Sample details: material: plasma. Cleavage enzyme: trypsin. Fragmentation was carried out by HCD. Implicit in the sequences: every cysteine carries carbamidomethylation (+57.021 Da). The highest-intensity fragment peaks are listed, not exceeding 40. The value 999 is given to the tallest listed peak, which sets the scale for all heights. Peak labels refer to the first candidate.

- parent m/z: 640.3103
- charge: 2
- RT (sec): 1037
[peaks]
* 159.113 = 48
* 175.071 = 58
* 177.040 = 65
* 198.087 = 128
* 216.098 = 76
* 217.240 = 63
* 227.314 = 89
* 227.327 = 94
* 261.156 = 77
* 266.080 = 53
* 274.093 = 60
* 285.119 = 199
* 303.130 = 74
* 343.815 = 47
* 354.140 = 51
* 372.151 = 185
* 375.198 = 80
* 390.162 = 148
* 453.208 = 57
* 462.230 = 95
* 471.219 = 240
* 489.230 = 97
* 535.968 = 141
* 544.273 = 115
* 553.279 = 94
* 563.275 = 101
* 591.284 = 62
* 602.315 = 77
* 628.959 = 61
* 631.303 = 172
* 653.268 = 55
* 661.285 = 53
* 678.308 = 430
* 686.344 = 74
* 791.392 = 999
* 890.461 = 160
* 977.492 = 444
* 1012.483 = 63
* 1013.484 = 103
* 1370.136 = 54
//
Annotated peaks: {"198.087": "b2-H2O", "216.098": "b2", "285.119": "b3-H2O", "303.130": "b3", "372.151": "b4-H2O", "390.162": "b4", "631.303": "p-H2O^2", "890.461": "y8", "977.492": "y9"}
Leading candidate: TNSSTSPSLETR
Certainty: 0.90
Formula: C50H86N16O23; Share of listed intensity explained: 30%; Bonds covered: 3 of 11